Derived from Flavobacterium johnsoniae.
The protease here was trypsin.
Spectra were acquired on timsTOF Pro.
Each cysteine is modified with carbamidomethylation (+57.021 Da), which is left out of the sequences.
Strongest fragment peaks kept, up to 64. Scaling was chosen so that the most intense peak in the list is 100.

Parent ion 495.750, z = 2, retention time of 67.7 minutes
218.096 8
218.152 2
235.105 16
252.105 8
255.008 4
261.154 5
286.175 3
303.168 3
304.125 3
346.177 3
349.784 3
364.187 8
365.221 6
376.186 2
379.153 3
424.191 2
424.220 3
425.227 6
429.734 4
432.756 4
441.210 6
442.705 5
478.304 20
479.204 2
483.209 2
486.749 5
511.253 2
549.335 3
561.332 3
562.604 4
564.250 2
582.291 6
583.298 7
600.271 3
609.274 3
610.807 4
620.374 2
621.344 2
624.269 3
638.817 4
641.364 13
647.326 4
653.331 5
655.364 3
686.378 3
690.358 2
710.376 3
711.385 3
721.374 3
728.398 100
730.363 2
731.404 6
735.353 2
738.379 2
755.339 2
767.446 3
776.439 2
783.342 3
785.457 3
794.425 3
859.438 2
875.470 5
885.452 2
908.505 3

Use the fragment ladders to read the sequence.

Converting the precursor at m/z 495.750 (2+) to neutral mass gives 989.485 Da.

With water plus a proton (19.018) as the starting point, the y ladder from the C-terminus reads:
y2 218.152: +199.134 = a gap consistent with A + K
y3 365.221: +147.069 = F
y4 478.304: +113.083 = L/I
y5 641.364: +163.060 = Y
y6 728.398: +87.034 = S
y7 875.470: +147.072 = F
Beyond the last y ion, up to the whole peptide (MH+): 115.02 = D

The steps fix DFSYLF[199.134], where a mass stands for residues that they leave open. I and L are not distinguished.

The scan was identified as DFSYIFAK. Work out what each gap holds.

The gap of 199.134 is AK, calculated 199.132.
The peptide's calculated mass is 989.486 Da.

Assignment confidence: 0.99
Ions assigned: 218.152 [y2], 235.105 [a2], 346.177 [internal SYI-H2O], 364.187 [internal SYI], 365.221 [y3], 478.304 [y4], 486.749 [p-H2O 2+], 511.253 [internal FSYI], 641.364 [y5], 710.376 [y6-H2O], 711.385 [y6-NH3], 728.398 [y6], 755.339 [b6-H2O], 875.470 [y7]